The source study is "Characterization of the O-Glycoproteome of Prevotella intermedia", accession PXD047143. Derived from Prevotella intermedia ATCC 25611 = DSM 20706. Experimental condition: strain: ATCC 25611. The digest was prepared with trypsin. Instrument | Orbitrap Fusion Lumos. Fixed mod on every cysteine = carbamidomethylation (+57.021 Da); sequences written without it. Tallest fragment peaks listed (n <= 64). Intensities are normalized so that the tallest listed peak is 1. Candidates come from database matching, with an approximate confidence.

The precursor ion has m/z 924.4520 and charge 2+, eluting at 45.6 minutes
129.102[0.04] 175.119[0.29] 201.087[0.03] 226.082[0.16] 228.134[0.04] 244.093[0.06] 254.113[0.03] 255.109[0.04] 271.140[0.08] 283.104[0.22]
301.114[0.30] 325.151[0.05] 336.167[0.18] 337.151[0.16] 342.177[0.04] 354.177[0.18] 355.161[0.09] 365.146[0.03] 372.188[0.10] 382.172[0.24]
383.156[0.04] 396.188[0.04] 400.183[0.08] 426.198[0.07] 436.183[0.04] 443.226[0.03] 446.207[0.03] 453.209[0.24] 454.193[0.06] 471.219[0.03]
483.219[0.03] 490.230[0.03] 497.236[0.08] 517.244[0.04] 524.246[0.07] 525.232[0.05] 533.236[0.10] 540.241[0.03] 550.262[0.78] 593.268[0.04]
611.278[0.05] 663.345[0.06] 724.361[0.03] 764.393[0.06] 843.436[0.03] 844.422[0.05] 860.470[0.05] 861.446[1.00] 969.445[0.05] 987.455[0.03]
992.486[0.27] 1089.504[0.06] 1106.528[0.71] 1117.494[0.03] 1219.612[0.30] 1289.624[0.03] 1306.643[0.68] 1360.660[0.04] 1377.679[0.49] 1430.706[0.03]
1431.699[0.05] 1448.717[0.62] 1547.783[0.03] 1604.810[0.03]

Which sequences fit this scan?
ENGVAASINMPTLPYDR (very strong, 99%)

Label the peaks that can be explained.
861.446 is y7, 550.262 is y4, 1106.528 is y9, 1306.643 is y11, 1448.717 is y13, 1377.679 is y12, 1219.612 is y10, 301.114 is b3, 175.119 is y1, 992.486 is y8, 382.172 is b4-H2O, 453.209 is y3, 283.104 is b3-H2O, 226.082 is b2-H2O, 533.236 is y4-NH3, 372.188 is a4, 400.183 is b4, 271.140 is internal-NGV, 524.246 is b6-H2O, 244.093 is b2, 663.345 is y5, 454.193 is b5-NH3, 1089.504 is y9-NH3, 764.393 is y6, 611.278 is b7-H2O, 844.422 is y7-NH3, 969.445 is b10-H2O, 1431.699 is y13-NH3, 525.232 is b6-NH3, 228.134 is internal-IN, 436.183 is y3-NH3, 383.156 is b4-NH3, 342.177 is internal-NGVA, 1360.660 is y12-NH3, 471.219 is b5, 1604.810 is y15, 446.207 is internal-SINM, 724.361 is b8-H2O, 843.436 is y7-H2O, 1289.624 is y11-NH3, 1430.706 is y13-H2O, 987.455 is b10, 443.226 is a5, 1547.783 is y14

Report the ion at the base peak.
Ion y7 is the peak at m/z 861.446: the last 7 residues (PTLPYDR), charge 1+.

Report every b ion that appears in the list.
b2, b3, b4, b5 and b10.

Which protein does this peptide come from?
Lipocalin-like domain-containing protein (CTI18_00555, A0A2G8I8T2), residues 60 to 76.